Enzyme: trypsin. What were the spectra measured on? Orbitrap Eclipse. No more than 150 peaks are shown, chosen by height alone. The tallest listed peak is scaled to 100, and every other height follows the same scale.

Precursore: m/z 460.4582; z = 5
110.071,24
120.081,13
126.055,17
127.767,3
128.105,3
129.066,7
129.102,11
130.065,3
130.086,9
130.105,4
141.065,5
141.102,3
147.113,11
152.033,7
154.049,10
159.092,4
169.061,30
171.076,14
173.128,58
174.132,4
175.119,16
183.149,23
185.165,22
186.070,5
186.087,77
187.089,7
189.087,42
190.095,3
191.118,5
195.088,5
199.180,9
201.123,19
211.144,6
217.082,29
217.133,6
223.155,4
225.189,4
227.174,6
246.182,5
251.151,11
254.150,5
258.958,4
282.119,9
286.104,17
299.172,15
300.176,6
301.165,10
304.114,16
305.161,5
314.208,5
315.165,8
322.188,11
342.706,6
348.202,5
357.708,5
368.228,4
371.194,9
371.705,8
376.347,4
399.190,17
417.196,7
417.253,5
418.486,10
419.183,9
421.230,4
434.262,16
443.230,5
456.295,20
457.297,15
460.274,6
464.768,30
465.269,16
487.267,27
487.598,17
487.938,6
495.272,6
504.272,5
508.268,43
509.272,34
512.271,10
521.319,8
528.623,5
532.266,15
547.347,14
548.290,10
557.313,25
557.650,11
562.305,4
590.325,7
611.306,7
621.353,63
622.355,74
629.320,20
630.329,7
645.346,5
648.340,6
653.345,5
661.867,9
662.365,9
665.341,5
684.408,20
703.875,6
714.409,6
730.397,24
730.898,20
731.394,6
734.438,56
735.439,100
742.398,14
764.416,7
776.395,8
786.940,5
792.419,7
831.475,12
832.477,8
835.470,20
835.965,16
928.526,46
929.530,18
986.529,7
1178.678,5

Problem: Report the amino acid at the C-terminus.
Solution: Lysine, K.

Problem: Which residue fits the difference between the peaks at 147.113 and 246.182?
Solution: Gap: 99.069 | Match: valine (V) | Residue mass: 99.068

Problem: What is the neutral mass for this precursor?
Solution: Take the m/z, subtract 1.00728, multiply what remains by 5, and you get 2297.255 Da.

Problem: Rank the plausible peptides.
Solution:
  SESLLVPIHGSHLPFHLSTVK	very strong

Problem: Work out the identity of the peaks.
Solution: 147.113 (y1), 246.182 (y2), 434.262 (y4), 547.347 (y5), 684.408 (y6), 342.706 (y6++), 831.475 (y7), 928.526 (y8), 464.768 (y8++), 1178.678 (y10), 661.867 (y12++), 730.397 (y13++), 487.267 (y13+++), 786.940 (y14++), 835.470 (y15++), 557.313 (y15+++), 217.082 (b2), 304.114 (b3), 417.196 (b4), 129.102 (y1-H2O), 130.086 (y1-NH3), 286.104 (b3-H2O), 399.190 (b4-H2O), 512.271 (b5-H2O), 189.087 (a2), 282.119 (HGS internal), 314.208 (SLL internal), 348.202 (PIH internal), 419.183 (HGSH internal), 495.272 (HLPF internal), 629.320 (PIHGSH internal), 110.071 (H immonium), 120.081 (F immonium), 465.269 (y8++ 13C), 487.598 (y13+++ 13C), 557.650 (y15+++ 13C), 630.329 (PIHGSH internal 13C), 662.365 (y12++ 13C), 730.898 (y13++ 13C), 731.394 (y13++ 13C2), 832.477 (y7 13C), 835.965 (y15++ 13C), 929.530 (y8 13C)